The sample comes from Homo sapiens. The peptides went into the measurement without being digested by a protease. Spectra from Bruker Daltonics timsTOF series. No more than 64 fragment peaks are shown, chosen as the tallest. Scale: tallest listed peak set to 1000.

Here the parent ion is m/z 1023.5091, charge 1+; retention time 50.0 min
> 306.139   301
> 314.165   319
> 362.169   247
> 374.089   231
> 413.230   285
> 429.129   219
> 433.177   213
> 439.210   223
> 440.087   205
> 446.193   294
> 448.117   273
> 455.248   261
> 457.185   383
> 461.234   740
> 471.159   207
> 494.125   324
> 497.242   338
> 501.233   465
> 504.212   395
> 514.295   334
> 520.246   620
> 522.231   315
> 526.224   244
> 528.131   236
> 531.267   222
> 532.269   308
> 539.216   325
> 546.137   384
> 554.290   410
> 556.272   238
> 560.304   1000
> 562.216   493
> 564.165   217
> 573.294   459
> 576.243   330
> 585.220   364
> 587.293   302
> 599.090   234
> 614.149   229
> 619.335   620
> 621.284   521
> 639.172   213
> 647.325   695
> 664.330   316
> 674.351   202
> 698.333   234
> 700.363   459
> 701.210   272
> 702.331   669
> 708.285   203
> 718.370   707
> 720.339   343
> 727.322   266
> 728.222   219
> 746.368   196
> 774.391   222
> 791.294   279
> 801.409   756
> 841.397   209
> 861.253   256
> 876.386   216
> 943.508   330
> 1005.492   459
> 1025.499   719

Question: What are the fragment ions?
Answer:
m/z 306.139: y2
m/z 413.230: b4
m/z 560.304: b5
m/z 647.325: b6
m/z 718.370: b7
m/z 446.193: y4-H2O
m/z 708.285: y6-H2O
m/z 700.363: b7-H2O
m/z 801.409: b8-H2O
m/z 619.335: a6
m/z 1005.492: parent-H2O
m/z 314.165: int. VVD
m/z 362.169: int. VDF
m/z 461.234: int. VVDF

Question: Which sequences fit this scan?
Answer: VVVDFSATW 0.99

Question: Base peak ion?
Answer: The identity of the m/z 560.304 peak is b5: the first 5 residues (VVVDF), charge 1+.

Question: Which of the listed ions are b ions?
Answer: b4, b5, b6 and b7.